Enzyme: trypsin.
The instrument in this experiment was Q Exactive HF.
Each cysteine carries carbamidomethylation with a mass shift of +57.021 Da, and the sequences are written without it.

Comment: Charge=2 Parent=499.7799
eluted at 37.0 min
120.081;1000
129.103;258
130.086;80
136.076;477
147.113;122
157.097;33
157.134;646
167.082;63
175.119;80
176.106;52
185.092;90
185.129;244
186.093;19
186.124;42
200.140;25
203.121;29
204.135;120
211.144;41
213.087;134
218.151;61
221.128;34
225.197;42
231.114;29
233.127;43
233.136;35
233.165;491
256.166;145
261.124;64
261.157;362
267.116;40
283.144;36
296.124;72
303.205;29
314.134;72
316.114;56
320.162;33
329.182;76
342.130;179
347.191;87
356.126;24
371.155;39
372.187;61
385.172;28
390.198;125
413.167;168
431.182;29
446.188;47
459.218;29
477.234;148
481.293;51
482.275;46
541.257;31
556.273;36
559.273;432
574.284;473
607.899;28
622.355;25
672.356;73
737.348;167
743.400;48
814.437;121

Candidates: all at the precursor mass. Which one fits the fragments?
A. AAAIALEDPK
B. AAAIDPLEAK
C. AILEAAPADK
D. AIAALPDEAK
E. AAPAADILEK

Answer: D

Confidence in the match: confident
Ions assigned: y1-H2O 129.103 | y1-NH3 130.086 | y1 147.113 | a2 157.134 | b2 185.129 | y2-H2O 200.140 | y2 218.151 | b3 256.166 | int. DEA 316.114 | y3-H2O 329.182 | int. PDE 342.130 | y3 347.191 | int. PDEA 413.167 | y5-H2O 541.257 | y5 559.273 | y6 672.356 | y7 743.400 | y8 814.437
Looks chimeric with: LFYPSEGGK, charge 2, m/z 499.25; its peaks: y2 204.135 | y3 261.157 | y4 390.198 | y5 477.234 | y6 574.284 | b6 737.348